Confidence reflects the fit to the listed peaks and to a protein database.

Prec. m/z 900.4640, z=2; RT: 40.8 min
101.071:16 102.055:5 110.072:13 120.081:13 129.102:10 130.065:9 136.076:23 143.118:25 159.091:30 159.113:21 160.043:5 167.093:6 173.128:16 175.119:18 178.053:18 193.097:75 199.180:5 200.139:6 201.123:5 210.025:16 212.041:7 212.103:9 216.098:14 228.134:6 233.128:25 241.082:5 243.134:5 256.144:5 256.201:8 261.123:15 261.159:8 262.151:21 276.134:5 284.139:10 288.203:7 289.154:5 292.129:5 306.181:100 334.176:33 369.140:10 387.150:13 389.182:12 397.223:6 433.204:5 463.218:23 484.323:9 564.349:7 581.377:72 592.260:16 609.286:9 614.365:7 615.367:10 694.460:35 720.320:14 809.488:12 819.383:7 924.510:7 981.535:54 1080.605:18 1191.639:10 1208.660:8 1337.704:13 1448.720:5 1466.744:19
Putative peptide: [Carbamidomethyl]-YLEEQVGDDIPPVLR, probability 70%
Neutral mass: 1798.913 Da
Labelled peaks: 101.07 (imm Q) | 102.06 (imm E) | 136.08 (imm Y) | 175.12 (y1) | 193.10 (a1) | 200.14 (internal QV-CO) | 228.13 (internal QV) | 243.13 (internal LE) | 288.20 (y2) | 306.18 (a2) | 334.18 (b2) | 369.14 (internal EEQ-H2O) | 387.15 (internal EEQ) | 463.22 (b3) | 484.32 (y4) | 564.35 (y5-NH3) | 581.38 (y5) | 592.26 (b4) | 694.46 (y6) | 720.32 (b5) | 809.49 (y7) | 819.38 (b6) | 924.51 (y8) | 981.54 (y9) | 1080.61 (y10) | 1191.64 (y11-NH3) | 1208.66 (y11) | 1337.70 (y12) | 1466.74 (y13)

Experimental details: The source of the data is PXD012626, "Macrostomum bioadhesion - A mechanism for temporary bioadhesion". The sample was taken from Macrostomum lignano. Recorded for this sample: strain: DV1; material: adhesive footprints. Protease for the digest: trypsin. Instrument: Q Exactive; fragmentation: HCD.